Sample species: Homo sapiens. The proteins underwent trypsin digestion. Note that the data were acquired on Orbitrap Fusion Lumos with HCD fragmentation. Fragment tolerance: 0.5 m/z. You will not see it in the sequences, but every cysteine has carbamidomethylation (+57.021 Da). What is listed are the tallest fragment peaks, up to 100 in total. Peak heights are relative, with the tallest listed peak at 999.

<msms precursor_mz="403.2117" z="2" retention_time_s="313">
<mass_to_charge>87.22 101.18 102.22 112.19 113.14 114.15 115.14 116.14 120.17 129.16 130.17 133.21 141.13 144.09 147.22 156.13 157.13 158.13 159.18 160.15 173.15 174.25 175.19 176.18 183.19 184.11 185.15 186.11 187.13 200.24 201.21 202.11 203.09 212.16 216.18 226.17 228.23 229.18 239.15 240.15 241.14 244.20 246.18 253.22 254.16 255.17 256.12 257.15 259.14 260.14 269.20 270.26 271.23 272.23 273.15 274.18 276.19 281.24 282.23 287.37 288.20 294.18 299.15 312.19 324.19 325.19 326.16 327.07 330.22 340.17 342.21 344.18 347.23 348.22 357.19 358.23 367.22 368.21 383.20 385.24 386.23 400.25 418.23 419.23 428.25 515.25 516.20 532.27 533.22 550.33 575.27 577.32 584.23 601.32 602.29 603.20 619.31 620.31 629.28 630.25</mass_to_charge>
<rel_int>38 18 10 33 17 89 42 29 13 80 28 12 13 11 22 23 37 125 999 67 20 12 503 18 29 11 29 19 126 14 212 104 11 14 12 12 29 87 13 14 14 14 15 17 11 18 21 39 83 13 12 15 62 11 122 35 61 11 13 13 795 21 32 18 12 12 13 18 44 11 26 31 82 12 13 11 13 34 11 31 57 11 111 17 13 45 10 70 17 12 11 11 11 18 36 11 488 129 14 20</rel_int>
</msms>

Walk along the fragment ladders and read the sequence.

Neutral precursor mass: 804.409 Da, from m/z 403.2117 at charge 2+.

Reading from the C-terminal end, the y series starts at water plus a proton (19.018):
y1 175.19: +156.17 = R
y2 276.19: +101.00 = T
y3 347.23: +71.04 = A
y4 418.23: +71.00 = A
y5 532.27: +114.04 = N
y6 619.31: +87.04 = S
What remains between the final y ion and the whole peptide (MH+)? 186.11 = a gap consistent with W, or A + D, or E + G, or S + V

b ladder as read from the N-terminus, with a proton (1.007) as the base:
b 187.13: +186.12 = a gap consistent with W, or A + D, or E + G, or S + V
b 274.18: +87.05 = S

Putting the steps together: (186.12 Da)SNAATR. This is not a full sequence.

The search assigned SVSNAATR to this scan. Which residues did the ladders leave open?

- SV: calculated 186.100, observed 186.12
Whole peptide: calculated 804.409 Da, measured 804.409.

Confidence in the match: confident
Ions assigned: 159.18 (a2), 175.19 (y1), 619.31 (y6), 620.31 (y6 isotope), 187.13 (b2), 158.13 (y1-NH3), 418.23 (y4), 259.14 (y2-NH3), 347.23 (y3), 532.27 (y5), 276.19 (y2), 515.25 (y5-NH3), 330.22 (y3-NH3), 157.13 (y1-H2O), 602.29 (y6-NH3), 274.18 (b3), 256.12 (b3-H2O), 533.22 (y5 isotope), 419.23 (y4 isotope), 603.20 (y6-NH3 isotope), 516.20 (y5-NH3 isotope)